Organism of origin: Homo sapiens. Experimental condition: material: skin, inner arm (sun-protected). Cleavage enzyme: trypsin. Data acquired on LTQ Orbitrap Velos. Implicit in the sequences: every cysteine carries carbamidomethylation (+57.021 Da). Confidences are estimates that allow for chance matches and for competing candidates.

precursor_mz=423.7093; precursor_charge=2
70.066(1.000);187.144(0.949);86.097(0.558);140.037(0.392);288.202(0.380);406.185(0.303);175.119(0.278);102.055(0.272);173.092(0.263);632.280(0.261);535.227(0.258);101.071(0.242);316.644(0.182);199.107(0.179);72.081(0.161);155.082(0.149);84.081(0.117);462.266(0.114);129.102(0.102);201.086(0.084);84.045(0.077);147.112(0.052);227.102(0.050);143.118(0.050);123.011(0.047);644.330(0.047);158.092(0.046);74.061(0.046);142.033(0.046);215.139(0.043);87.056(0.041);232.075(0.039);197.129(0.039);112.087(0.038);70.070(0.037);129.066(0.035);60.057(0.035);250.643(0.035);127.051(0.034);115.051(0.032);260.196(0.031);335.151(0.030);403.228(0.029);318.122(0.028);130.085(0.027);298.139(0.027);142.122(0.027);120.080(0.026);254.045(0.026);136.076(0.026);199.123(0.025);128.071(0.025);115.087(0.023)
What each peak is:
y1 +R 175.119
y2 +C 335.151
y3 +A 406.185
y4 +E 535.227
y5 +P 632.280
y5²⁺ 316.644
b2 +TI 215.139
y1-NH3 158.092
y2-NH3 318.122
b2-H2O 197.129
a1 74.061
a2 187.144
internal-EA-CO 173.092
internal-PE-CO 199.107
internal-EA 201.086
internal-PE 227.102
internal-AC 232.075
internal-PEA 298.139
imm P 70.066
imm E-H2O 84.045
imm L/I 86.097
imm E 102.055
imm R-NH3 112.087
Likeliest peptide: TIPEACR, probability 0.99
Elemental formula: C34H59N11O12S
Share of listed intensity explained: 68%
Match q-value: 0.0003
Protein's organism: Homo sapiens
Observed mass: 845.404 Da
Residues whose order the peaks leave open: T1-I2